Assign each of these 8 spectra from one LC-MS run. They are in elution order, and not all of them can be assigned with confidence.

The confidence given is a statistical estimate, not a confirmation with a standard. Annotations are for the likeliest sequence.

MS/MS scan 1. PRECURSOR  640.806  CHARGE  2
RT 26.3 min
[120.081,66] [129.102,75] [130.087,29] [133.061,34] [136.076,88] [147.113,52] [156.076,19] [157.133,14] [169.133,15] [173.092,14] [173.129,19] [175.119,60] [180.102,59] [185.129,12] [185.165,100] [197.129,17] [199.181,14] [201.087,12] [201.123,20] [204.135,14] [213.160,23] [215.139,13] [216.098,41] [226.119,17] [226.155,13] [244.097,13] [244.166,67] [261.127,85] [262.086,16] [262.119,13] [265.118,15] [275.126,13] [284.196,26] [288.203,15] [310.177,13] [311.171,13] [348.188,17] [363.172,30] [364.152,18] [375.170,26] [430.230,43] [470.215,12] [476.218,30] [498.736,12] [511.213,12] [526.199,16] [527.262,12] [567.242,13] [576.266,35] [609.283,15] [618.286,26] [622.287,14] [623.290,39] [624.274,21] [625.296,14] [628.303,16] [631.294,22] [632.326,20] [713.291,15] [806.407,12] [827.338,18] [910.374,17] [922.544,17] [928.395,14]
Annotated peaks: nothing assigned
Best hit: no confident match

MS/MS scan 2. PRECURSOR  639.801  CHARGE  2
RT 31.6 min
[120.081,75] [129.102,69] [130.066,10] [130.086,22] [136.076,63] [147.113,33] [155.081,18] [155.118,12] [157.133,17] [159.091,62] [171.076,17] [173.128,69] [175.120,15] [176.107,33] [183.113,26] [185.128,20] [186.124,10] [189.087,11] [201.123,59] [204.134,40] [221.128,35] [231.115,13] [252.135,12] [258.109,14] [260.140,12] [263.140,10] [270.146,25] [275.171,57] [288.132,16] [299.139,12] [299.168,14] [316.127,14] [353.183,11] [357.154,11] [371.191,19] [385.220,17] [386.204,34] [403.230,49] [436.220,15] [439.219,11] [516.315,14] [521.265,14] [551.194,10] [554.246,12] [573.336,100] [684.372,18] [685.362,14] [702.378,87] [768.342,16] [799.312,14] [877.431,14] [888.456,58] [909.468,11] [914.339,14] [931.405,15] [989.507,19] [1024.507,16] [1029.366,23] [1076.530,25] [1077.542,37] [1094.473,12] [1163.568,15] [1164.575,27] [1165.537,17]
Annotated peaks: nothing assigned
Best hit: unidentified

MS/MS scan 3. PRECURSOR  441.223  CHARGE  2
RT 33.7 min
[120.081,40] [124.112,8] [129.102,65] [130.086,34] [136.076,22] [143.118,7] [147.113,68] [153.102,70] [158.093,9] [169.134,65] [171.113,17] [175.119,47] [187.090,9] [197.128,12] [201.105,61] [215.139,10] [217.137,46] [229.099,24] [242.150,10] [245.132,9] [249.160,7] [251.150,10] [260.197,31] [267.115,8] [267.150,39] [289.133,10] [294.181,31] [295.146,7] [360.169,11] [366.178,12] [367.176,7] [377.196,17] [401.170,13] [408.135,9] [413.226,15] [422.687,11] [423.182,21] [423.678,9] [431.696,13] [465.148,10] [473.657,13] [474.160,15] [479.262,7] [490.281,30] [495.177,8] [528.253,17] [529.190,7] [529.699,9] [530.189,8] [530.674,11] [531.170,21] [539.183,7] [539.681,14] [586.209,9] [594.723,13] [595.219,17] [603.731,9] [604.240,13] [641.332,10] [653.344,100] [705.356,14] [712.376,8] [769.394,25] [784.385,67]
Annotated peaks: nothing assigned
Best hit: no reliable match

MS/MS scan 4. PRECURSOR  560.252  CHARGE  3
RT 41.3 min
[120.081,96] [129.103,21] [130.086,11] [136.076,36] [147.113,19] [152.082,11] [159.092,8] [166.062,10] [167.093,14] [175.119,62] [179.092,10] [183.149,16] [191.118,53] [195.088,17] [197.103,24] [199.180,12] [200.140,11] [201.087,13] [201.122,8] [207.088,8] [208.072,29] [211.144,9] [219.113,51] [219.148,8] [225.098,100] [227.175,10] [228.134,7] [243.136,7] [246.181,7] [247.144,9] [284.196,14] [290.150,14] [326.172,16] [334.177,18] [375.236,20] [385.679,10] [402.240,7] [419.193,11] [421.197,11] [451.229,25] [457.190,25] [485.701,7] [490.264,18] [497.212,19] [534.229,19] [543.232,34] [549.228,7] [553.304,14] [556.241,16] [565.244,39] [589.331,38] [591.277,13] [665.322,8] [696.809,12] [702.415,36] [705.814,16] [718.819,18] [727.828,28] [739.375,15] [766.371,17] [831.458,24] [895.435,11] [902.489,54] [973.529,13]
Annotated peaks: nothing assigned
Best hit: no reliable match

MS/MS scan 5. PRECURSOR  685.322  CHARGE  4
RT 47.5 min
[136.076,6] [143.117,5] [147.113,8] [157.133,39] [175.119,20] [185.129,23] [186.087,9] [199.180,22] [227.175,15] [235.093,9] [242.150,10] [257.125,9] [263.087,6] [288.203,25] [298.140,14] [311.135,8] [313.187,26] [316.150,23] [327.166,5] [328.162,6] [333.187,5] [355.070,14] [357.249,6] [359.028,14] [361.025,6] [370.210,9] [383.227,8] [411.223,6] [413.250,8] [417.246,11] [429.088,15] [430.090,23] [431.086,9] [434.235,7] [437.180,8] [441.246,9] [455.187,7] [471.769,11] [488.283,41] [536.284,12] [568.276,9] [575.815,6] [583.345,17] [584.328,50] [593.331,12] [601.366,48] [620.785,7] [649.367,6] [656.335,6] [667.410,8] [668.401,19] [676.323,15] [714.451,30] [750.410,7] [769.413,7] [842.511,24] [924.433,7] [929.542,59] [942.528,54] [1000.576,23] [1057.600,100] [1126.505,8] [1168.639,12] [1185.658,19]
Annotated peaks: nothing assigned
Best hit: not identified
Part of the spectrum fits: ALQGASQIIAEIR [z=2] - 175.119 y1; 185.129 b2; 288.203 y2; 313.187 b3; 370.210 b4; 417.246 y3; 441.246 b5; 488.283 y4; 601.366 y5; 656.335 b7; 714.451 y6; 842.511 y7; 929.542 y8; 1000.576 y9; 1057.600 y10; 1185.658 y11

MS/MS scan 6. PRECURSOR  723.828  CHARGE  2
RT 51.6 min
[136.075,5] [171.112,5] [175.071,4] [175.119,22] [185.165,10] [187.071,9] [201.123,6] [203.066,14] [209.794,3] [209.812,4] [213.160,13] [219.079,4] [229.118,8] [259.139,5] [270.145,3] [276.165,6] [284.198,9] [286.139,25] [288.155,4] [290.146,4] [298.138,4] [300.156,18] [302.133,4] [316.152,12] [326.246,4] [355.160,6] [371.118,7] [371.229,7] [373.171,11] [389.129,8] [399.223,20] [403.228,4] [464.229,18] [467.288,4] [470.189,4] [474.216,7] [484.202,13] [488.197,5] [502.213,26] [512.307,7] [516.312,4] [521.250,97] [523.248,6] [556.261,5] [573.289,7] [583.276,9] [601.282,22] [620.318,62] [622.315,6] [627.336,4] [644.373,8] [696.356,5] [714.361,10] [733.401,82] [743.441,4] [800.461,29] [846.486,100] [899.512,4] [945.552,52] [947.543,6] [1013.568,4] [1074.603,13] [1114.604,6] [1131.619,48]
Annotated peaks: nothing assigned
Best hit: no peptide assigned
Part of the spectrum fits: SDIGEVILVGGMTR [z=2] - 175.119 y1; 203.066 b2; 276.165 y2; 316.152 b3; 373.171 b4; 464.229 y4; 502.213 b5; 521.250 y5; 601.282 b6; 620.318 y6; 733.401 y7; 846.486 y8; 945.552 y9; 1074.603 y10; 1131.619 y11

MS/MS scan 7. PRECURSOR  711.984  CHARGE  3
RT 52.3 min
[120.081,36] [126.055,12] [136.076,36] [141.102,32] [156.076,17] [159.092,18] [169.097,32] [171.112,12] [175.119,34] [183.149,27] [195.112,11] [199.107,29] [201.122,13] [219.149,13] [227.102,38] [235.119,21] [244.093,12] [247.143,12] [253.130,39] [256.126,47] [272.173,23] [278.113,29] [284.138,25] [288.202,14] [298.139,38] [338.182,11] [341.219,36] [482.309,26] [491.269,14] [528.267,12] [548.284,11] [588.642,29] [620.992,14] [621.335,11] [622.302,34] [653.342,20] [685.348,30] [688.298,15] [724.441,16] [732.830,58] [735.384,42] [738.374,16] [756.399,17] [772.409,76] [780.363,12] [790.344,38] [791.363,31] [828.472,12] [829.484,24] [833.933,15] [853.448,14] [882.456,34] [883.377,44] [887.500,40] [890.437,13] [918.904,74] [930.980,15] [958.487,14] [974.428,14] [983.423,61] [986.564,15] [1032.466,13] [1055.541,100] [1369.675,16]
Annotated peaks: nothing assigned
Best hit: unassigned

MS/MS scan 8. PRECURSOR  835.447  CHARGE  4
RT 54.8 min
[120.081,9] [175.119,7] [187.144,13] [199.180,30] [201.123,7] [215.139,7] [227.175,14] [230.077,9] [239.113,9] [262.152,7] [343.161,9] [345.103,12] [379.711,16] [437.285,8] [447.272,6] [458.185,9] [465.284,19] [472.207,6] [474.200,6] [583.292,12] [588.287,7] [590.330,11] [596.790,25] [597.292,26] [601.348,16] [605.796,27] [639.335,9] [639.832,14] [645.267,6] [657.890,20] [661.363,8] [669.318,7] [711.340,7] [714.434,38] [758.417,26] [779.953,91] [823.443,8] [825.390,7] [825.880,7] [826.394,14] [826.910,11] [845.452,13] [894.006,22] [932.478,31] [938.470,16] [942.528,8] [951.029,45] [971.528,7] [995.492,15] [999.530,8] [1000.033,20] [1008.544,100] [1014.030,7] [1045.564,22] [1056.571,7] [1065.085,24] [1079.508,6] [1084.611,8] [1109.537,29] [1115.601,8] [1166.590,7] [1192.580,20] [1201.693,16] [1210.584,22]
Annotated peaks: nothing assigned
Best hit: no peptide assigned

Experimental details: Sample origin: Homo sapiens. Conditions of this sample: strain: HBMEC (human brain microvascular endothelial cells). Digestion protease: trypsin. Instrument: Q Exactive HF, HCD.